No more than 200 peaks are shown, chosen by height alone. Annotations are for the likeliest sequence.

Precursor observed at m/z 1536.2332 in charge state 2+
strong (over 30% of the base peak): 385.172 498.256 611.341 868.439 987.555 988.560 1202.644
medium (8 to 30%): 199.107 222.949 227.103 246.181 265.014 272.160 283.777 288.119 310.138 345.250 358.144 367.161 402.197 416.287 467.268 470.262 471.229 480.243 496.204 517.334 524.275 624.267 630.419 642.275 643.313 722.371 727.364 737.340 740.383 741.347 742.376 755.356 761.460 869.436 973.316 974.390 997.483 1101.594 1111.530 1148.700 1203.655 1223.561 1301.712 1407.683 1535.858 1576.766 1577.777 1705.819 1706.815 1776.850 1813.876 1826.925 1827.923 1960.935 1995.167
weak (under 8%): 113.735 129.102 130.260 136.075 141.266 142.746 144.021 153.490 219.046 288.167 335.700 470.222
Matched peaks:
- 129.102: y1-H2O
- 199.107: int PT
- 227.103: int EP
- 246.181: y2
- 272.160: int TAV
- 288.119: int TGE
- 345.250: y3
- 358.144: int PEM
- 385.172: int EPTG
- 416.287: y4
- 471.229: int PEMI
- 498.256: int PTGEL
- 517.334: y5
- 611.341: int PTGELL
- 624.267: b7-H2O
- 630.419: y6
- 642.275: b7
- 643.313: int PEMITA
- 727.364: a8
- 737.340: b8-H2O
- 755.356: b8
- 761.460: y7
- 868.439: b9
- 869.436: b9 isotope
- 987.555: y9
- 988.560: y9 isotope
- 997.483: b10
- 1101.594: y10
- 1111.530: b12
- 1202.644: y11
- 1203.655: y11 isotope
- 1301.712: y12
- 1407.683: y27++
- 1576.766: y14
- 1577.777: y14 isotope
- 1705.819: y15
- 1706.815: y15 isotope
- 1776.850: y16
- 1960.935: y18
Likeliest peptide: GAEPTGELLEGGPSAEC(cam)DVTNPEMITAVVK (very strong)
Cleavages seen: 19 of 29
Measured neutral mass: 3070.452 Da
Residues whose order the peaks leave open: G1-E3, P4-E7, P13-S14, C17-D18, P22-E23, V29-K30

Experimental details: The origin of the sample is Prevotella intermedia ATCC 25611 = DSM 20706. Conditions of this sample: strain: ATCC 25611; medium: brain-heart infusion and tryptic soy broth with hemin, vitamin K and cysteine; time: 24 h growth. Digest: trypsin. Spectra were acquired on Orbitrap Fusion Lumos.